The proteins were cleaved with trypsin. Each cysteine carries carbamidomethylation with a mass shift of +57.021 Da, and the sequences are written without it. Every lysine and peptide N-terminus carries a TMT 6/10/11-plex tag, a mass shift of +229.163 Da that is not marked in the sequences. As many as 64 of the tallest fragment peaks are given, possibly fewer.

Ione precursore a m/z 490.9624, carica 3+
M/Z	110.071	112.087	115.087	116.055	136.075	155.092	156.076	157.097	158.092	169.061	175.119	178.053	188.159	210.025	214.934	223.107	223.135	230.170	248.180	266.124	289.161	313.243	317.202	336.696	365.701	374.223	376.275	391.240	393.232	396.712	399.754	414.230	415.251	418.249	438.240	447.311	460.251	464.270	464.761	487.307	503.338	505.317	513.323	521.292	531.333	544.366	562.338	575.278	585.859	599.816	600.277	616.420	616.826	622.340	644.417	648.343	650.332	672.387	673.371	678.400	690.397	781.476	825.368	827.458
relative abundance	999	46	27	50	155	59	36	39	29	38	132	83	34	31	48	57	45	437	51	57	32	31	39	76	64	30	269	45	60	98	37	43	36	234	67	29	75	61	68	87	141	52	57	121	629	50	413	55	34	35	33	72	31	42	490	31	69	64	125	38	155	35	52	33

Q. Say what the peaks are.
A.
  110.071 H immonium
  230.170 cleaved tag
  266.124 int. HQ
  317.202 b(1)
  336.696 y(4)-H2O++
  376.275 y(1)
  391.240 b(5)++
  414.230 y(5)++
  418.249 b(2)
  487.307 y(2)-H2O
  503.338 a(3)
  505.317 y(2)
  513.323 b(3)-H2O
  531.333 b(3)
  562.338 y(3)
  616.420 a(4)
  644.417 b(4)
  672.387 y(4)-H2O
  673.371 y(4)-NH3
  690.397 y(4)
  781.476 b(5)
  827.458 y(5)

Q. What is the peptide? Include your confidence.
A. STLIHQGEK (very strong)

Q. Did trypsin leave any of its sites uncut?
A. None were missed.

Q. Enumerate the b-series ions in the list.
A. b1, b2, b3, b4 and b5.